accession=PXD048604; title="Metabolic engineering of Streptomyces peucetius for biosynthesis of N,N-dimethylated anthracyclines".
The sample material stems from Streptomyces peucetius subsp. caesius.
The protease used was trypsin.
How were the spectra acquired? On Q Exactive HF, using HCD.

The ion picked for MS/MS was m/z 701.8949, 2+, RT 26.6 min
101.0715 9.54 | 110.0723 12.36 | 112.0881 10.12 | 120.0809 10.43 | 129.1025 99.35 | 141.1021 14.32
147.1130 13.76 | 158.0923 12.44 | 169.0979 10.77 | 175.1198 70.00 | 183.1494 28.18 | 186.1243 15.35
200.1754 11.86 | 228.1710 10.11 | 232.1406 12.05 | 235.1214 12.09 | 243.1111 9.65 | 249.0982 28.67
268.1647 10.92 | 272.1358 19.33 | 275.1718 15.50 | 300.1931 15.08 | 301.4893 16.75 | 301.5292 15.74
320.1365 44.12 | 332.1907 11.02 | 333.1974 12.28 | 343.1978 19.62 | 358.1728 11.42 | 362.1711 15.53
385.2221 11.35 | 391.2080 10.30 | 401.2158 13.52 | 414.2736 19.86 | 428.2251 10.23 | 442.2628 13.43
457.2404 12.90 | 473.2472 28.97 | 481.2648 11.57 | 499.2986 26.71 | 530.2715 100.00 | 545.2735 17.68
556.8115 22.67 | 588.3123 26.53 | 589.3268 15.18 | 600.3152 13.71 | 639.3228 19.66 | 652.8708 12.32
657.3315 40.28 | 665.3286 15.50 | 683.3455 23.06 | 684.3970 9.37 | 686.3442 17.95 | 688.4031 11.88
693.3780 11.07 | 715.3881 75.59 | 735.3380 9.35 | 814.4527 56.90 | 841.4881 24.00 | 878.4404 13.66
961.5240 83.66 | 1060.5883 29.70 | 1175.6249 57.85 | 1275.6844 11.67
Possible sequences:
#1 KVDVFVK[Carbamidomethyl]GPGSGR: 0.90
Modifications: carbamidomethylation on K7 | Calculated mass: 1401.7728 Da | Error: +1.7 ppm | Matched intensity: 47% | Taxon: Streptomyces peucetius | Stretches of unproven order: K1-V2, P9-S11
Ion assignments: 112.0881 [immonium R-NH3]; 120.0809 [immonium F]; 158.0923 [y1-NH3]; 175.1198 [y1]; 200.1754 [a2]; 228.1710 [b2]; 232.1406 [y2]; 343.1978 [b3]; 362.1711 [int DVF]; 414.2736 [a4]; 442.2628 [b4]; 473.2472 [y5]; 481.2648 [y9²⁺]; 530.2715 [y6]; 588.3123 [y11²⁺]; 688.4031 [b6]; 693.3780 [parent-NH3²⁺]; 715.3881 [y7]; 814.4527 [y8]; 961.5240 [y9]; 1060.5883 [y10]; 1175.6249 [y11]